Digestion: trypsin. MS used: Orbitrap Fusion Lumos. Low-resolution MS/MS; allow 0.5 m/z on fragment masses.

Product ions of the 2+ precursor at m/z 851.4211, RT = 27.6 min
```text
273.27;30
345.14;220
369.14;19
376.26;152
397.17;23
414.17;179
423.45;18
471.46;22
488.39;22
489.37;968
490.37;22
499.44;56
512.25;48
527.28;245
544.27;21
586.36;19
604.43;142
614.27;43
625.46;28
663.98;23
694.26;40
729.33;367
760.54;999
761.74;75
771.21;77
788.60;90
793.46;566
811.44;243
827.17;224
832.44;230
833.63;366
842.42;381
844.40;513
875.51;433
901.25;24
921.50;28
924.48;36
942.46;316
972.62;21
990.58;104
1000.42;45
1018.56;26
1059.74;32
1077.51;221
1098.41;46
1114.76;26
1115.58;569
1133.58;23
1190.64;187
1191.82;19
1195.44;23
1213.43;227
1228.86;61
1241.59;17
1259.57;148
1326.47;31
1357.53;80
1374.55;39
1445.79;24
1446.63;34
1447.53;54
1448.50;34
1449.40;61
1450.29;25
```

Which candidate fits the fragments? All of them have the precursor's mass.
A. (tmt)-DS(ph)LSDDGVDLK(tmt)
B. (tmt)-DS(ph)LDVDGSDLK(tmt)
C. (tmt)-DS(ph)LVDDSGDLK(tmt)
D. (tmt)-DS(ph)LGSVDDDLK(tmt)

A, which is (tmt)-DS(ph)LSDDGVDLK(tmt). Matched b and y ions by option: 17 for A, 12 for B, 12 for C and 12 for D.

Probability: 0.99
Fragment matches: 345.14 (b1+); 376.26 (y1+); 414.17 (b2-H3PO4+); 489.37 (y2+); 490.37 (y2+ 13C); 512.25 (b2+); 527.28 (b3-H3PO4+); 586.36 (y3-H2O+); 604.43 (y3+); 614.27 (b4-H3PO4+); 694.26 (b4-H2O+); 729.33 (b5-H3PO4+); 760.54 (y5+); 761.74 (y5+ 13C); 827.17 (b5+); 842.42 (parent-H2O++); 844.40 (b6-H3PO4+); 875.51 (y6+); 924.48 (b6-H2O+); 942.46 (b6+); 972.62 (y7-H2O+); 990.58 (y7+); 1000.42 (b8-H3PO4+); 1077.51 (y8+); 1098.41 (b8+); 1115.58 (b9-H3PO4+); 1190.64 (y9+); 1191.82 (y9+ 13C); 1195.44 (b9-H2O+); 1213.43 (b9+); 1259.57 (y10-H3PO4+); 1326.47 (b10+); 1357.53 (y10+)